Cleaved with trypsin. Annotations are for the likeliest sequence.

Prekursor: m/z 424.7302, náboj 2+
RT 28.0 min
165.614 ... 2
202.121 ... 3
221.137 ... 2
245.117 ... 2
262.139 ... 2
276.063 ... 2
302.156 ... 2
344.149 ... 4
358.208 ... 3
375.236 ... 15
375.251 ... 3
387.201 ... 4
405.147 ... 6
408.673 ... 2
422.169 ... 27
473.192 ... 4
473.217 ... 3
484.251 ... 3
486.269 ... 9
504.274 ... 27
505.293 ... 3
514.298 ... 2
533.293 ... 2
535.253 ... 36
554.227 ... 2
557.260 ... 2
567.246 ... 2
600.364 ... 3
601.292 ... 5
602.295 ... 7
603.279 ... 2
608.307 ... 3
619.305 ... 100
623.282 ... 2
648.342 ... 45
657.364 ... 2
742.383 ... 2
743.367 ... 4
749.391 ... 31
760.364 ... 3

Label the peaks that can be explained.
  262.139 y2 +DK
  422.169 y3 +C(cam)
  535.253 y4 +L
  648.342 y5 +I
  749.391 y6 +T
  405.147 y3-NH3

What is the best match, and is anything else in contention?
VTILC(cam)DK (prob. 0.99)